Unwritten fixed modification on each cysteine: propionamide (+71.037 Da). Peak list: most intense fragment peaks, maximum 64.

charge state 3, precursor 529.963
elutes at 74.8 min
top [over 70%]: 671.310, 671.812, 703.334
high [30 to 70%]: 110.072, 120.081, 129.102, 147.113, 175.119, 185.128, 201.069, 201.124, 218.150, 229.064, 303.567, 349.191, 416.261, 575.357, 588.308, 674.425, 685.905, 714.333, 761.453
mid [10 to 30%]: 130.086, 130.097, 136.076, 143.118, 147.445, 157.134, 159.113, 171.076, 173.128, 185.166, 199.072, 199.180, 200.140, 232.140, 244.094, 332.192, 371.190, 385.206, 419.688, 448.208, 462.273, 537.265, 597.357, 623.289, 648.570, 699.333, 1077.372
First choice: LGSVNENLSVLLMAK (prob. 0.99)
Modified residues: none | Elemental formula: C69H122N18O22S | Calculated mass: 1586.8702 Da | Cleavages seen: 8 of 14 | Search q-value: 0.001 | Protein: Mitochondrial enolase superfamily member 1 (ENOSF1, Q2KIA9) | Order not fixed by the main ion series: L1-N7
Fragment assignments: y1 147.11, y2 218.15, y3 349.19, y4 462.27, y5 575.36, y6 674.43, y7 761.45, b7 714.33, y1-H2O 129.10, y1-NH3 130.09, y2-H2O 200.14, y2-NH3 201.12, a2 143.12

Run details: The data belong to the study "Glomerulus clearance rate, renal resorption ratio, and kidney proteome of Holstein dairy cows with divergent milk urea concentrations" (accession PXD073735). Sample from Bos taurus. Experimental condition: strain: German Holstein; material: kidney cortex and medulla; medium: total mixed ration, 15% crude protein. Digestion of the proteins employed trypsin. Instrument for these spectra: Q Exactive HF.